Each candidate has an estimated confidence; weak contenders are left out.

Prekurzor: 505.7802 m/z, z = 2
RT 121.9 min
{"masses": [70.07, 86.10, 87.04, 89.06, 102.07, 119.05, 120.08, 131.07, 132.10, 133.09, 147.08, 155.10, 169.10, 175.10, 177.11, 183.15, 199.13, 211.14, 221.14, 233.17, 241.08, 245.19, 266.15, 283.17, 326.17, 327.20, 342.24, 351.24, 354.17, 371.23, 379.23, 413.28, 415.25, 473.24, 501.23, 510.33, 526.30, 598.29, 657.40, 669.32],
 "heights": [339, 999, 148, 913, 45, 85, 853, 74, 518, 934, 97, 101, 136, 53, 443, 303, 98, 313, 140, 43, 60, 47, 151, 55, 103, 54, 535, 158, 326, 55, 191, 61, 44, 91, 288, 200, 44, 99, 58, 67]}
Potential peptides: {"(-17.03)-QELFPAPIL": 0.99}
Modifications: cyclisation to pyroglutamate on the N-terminus; Elemental formula: C50H75N9O13; Calculated mass: 1009.5484 Da; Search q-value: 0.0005; Stretches of unproven order: Q1-E2
Ions assigned:
70.07: P immonium
86.10: L/I immonium
120.08: F immonium
132.10: y1
169.10: internal PA
183.15: internal PI-CO
211.14: internal PI
241.08: b2
245.19: y2
266.15: internal PAP
326.17: a3
342.24: y3
354.17: b3
379.23: internal PAPI
413.28: y4
473.24: a4
501.23: b4
510.33: y5
598.29: b5
657.40: y6
669.32: b6

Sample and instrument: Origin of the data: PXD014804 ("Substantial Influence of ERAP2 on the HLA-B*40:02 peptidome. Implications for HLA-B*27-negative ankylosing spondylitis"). The sample material stems from Homo sapiens. The sample: strain: HMy2.C1R transfected with HLA-B*40:02; material: B lymphoblastoid cells; extract: HLA class I-bound peptides (W6/32 immunoaffinity, acid elution). The peptides were analyzed without enzymatic digestion. Note that the data were acquired on Q Exactive with HCD fragmentation.